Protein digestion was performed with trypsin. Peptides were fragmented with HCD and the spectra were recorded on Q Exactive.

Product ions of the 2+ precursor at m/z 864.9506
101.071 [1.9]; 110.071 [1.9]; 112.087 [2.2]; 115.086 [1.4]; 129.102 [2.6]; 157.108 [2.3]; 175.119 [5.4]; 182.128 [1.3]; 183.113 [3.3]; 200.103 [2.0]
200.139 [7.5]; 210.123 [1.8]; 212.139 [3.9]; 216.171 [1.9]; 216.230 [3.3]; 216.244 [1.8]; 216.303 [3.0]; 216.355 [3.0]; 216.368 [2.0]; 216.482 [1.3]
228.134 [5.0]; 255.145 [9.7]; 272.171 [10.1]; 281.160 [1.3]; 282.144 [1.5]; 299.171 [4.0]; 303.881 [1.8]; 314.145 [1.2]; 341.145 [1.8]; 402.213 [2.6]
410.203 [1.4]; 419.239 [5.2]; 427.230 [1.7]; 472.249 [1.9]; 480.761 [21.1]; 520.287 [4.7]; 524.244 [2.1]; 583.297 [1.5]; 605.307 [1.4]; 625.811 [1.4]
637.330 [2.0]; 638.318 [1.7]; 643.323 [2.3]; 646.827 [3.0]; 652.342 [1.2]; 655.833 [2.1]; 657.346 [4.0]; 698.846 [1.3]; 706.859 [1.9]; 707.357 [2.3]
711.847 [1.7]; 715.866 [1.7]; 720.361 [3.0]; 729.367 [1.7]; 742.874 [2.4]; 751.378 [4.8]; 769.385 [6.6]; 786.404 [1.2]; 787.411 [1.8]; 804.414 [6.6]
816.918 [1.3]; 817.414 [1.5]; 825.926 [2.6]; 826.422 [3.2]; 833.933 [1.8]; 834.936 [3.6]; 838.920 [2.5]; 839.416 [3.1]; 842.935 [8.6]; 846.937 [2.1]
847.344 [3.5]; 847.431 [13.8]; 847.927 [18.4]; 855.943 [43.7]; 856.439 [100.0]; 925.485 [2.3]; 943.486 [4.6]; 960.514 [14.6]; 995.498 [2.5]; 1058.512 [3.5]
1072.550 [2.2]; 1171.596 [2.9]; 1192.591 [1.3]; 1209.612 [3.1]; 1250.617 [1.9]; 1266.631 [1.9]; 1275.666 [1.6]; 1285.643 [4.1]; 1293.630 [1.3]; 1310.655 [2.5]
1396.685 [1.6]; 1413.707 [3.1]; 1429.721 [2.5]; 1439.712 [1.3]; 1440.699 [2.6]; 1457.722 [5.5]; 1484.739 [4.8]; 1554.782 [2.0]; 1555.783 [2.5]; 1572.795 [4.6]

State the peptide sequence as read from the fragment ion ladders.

Since the precursor at m/z 864.9506 has charge 2+, its neutral mass is 1727.887 Da.

Series: y; read from: C-terminus; start: water plus a proton (19.018):
y1 175.119: +156.101 = R
y2 272.171: +97.052 = P
y3 419.239: +147.068 = F
y4 520.287: +101.048 = T
y5 657.346: +137.059 = H
y6 804.414: +147.068 = F
y7 960.514: +156.100 = R
Last y ion to whole peptide (MH+): 768.38 = a gap (residues unknown)

b series | from N-terminus | start H+ (1.007):
b2 228.134: +227.127 = a gap (could be A + R, or L/I + N, or Q + V, in either order)
b3 299.171: +71.037 = A
b4 427.230: +128.059 = Q
b? 769.385: +342.155 = a gap (residues unknown)
b? 925.485: +156.100 = R
b? 1072.550: +147.065 = F
b? 1209.612: +137.062 = H
b? 1310.655: +101.043 = T
b? 1457.722: +147.067 = F
b? 1554.782: +97.060 = P
From the last b ion to the whole peptide (MH+, less water): 156.10 = R

That gives <gap 227.127>AQ<gap 342.155>RFHTFPR; these steps do not settle the rest.

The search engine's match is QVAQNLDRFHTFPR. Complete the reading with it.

QV weighs 227.127, for the gap of 227.127.
NLD weighs 342.154, for the gap of 342.155.
The peptide's calculated mass is 1727.886 Da.

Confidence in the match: 0.99
Assigned peaks:
m/z 856.439: precursor-NH3++
m/z 855.943: precursor-H2O++
m/z 480.761: y7++
m/z 960.514: y7+
m/z 272.171: y2+
m/z 255.145: y2-NH3+
m/z 200.139: a2+
m/z 804.414: y6+
m/z 769.385: b7+
m/z 1457.722: b12+
m/z 175.119: y1+
m/z 419.239: y3+
m/z 228.134: b2+
m/z 1484.739: y12-NH3+
m/z 751.378: y12++
m/z 520.287: y4+
m/z 943.486: y7-NH3+
m/z 1285.643: y10-NH3+
m/z 299.171: b3+
m/z 657.346: y5+
m/z 1058.512: y8-NH3+
m/z 1209.612: b10+
m/z 1413.707: y11-NH3+
m/z 646.827: b11-H2O++
m/z 720.361: b12-H2O++
m/z 1171.596: y9-NH3+
m/z 1440.699: b12-NH3+
m/z 402.213: y3-NH3+
m/z 1555.783: b13+ M+1
m/z 1310.655: b11+
m/z 742.874: y12-NH3++
m/z 157.108: y1-H2O+
m/z 925.485: b8+
m/z 707.357: y11-NH3++
m/z 643.323: y10-NH3++
m/z 1072.550: b9+
m/z 112.087: immonium R-NH3
m/z 524.244: b5-NH3+
m/z 655.833: b11++
m/z 1554.782: b13+
m/z 200.103: internal-AQ
m/z 637.330: b6-NH3+
m/z 110.071: immonium H
m/z 472.249: y7-NH3++
m/z 706.859: y11-H2O++
m/z 101.071: a1+
m/z 210.123: b2-H2O+
m/z 715.866: y11++
m/z 427.230: b4+
m/z 729.367: b12++
m/z 282.144: b3-NH3+
m/z 605.307: b10++
m/z 410.203: b4-NH3+
m/z 1439.712: b12-H2O+
m/z 281.160: b3-H2O+
m/z 1192.591: b10-NH3+
m/z 1293.630: b11-NH3+
m/z 786.404: y6-H2O+
m/z 314.145: internal-AQN